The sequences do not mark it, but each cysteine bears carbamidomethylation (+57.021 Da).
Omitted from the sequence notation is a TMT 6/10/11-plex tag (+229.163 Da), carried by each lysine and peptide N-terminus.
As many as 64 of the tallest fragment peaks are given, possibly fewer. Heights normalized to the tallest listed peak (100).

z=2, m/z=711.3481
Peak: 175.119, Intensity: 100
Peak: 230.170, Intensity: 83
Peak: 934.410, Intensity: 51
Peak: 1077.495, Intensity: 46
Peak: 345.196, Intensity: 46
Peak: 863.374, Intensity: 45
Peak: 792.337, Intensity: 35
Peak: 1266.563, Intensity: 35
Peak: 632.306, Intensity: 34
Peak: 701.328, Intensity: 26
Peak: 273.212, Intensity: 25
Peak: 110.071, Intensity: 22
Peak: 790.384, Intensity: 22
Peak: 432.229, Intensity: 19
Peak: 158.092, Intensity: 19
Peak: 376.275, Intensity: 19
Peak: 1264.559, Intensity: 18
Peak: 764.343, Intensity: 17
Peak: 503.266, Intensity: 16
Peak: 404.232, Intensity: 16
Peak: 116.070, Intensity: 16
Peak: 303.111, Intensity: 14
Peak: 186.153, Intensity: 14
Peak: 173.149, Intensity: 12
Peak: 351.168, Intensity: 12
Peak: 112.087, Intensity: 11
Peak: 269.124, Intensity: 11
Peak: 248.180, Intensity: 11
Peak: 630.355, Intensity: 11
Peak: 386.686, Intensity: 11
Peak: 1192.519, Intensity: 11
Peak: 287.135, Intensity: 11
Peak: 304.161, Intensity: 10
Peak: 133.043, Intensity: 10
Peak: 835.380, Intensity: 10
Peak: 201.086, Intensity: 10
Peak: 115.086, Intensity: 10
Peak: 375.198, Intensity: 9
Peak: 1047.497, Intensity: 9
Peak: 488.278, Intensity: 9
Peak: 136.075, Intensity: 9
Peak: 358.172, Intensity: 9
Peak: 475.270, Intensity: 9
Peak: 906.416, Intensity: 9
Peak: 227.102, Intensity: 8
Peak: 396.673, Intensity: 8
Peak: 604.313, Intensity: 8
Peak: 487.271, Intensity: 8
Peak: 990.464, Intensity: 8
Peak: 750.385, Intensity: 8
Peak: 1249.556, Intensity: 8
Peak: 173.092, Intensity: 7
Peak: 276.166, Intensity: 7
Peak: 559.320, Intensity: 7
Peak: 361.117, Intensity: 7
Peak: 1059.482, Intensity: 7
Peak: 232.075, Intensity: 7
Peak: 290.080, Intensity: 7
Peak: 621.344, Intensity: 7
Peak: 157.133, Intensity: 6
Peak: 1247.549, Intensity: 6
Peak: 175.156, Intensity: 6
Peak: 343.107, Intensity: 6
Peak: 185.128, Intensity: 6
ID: DSAQ(+0.98)CAAIAER (confident)
Modified residues: deamidation on Q4
Calculated mass: 1420.6819 Da
Precursor mass error: -0.2 ppm
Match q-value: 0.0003
From protein: NudC domain-containing protein 1 (NUDCD1, Q96RS6)
Protein positions: 372-382
Taxon: Homo sapiens
Precursor neutral mass: 1420.682 Da
Fragment assignments:
Peak: 175.119, Intensity: 100 <y1+>
Peak: 230.170, Intensity: 83 <intact tag>
Peak: 934.410, Intensity: 51 <b7+>
Peak: 1077.495, Intensity: 46 <y10+>
Peak: 345.196, Intensity: 46 <b1+>
Peak: 863.374, Intensity: 45 <b6+>
Peak: 792.337, Intensity: 35 <b5+>
Peak: 1266.563, Intensity: 35 <n/a>
Peak: 632.306, Intensity: 34 <b4+>
Peak: 701.328, Intensity: 26 <n/a>
Peak: 273.212, Intensity: 25 <n/a>
Peak: 110.071, Intensity: 22 <n/a>
Peak: 790.384, Intensity: 22 <y7+>
Peak: 432.229, Intensity: 19 <b2+>
Peak: 158.092, Intensity: 19 <y1-NH3+>
Peak: 376.275, Intensity: 19 <n/a>
Peak: 1264.559, Intensity: 18 <n/a>
Peak: 764.343, Intensity: 17 <a5+>
Peak: 503.266, Intensity: 16 <b3+>
Peak: 404.232, Intensity: 16 <a2+>
Peak: 116.070, Intensity: 16 <n/a>
Peak: 303.111, Intensity: 14 <internal CAA>
Peak: 186.153, Intensity: 14 <n/a>
Peak: 173.149, Intensity: 12 <n/a>
Peak: 351.168, Intensity: 12 <n/a>
Peak: 112.087, Intensity: 11 <imm. R-NH3>
Peak: 269.124, Intensity: 11 <n/a>
Peak: 248.180, Intensity: 11 <n/a>
Peak: 630.355, Intensity: 11 <y6+>
Peak: 386.686, Intensity: 11 <y7-H2O++>
Peak: 1192.519, Intensity: 11 <n/a>
Peak: 287.135, Intensity: 11 <y2-NH3+>
Peak: 304.161, Intensity: 10 <y2+>
Peak: 133.043, Intensity: 10 <imm. C(cam)>
Peak: 835.380, Intensity: 10 <a6+>
Peak: 201.086, Intensity: 10 <internal AQ(+0.98)>
Peak: 115.086, Intensity: 10 <n/a>
Peak: 375.198, Intensity: 9 <y3+>
Peak: 1047.497, Intensity: 9 <b8+>
Peak: 488.278, Intensity: 9 <y4+>
Peak: 136.075, Intensity: 9 <n/a>
Peak: 358.172, Intensity: 9 <y3-NH3+>
Peak: 475.270, Intensity: 9 <a3+>
Peak: 906.416, Intensity: 9 <a7+>
Peak: 227.102, Intensity: 8 <n/a>
Peak: 396.673, Intensity: 8 <n/a>
Peak: 604.313, Intensity: 8 <a4+>
Peak: 487.271, Intensity: 8 <n/a>
Peak: 990.464, Intensity: 8 <y9+>
Peak: 750.385, Intensity: 8 <n/a>
Peak: 1249.556, Intensity: 8 <n/a>
Peak: 173.092, Intensity: 7 <internal AQ(+0.98)-CO>
Peak: 276.166, Intensity: 7 <n/a>
Peak: 559.320, Intensity: 7 <y5+>
Peak: 361.117, Intensity: 7 <internal AQ(+0.98)C>
Peak: 1059.482, Intensity: 7 <y10-H2O+>
Peak: 232.075, Intensity: 7 <internal CA>
Peak: 290.080, Intensity: 7 <internal Q(+0.98)C>
Peak: 621.344, Intensity: 7 <n/a>
Peak: 157.133, Intensity: 6 <internal AI-CO>
Peak: 1247.549, Intensity: 6 <n/a>
Peak: 175.156, Intensity: 6 <n/a>
Peak: 343.107, Intensity: 6 <n/a>
Peak: 185.128, Intensity: 6 <internal AI>

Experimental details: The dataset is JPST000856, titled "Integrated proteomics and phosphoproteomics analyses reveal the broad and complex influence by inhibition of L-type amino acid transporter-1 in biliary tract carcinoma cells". The sample comes from Homo sapiens. Sample details: strain: HuCCT1; material: biliary tract cancer cells; extract: whole proteome. Cleaved with trypsin. What were the spectra measured on? Q Exactive.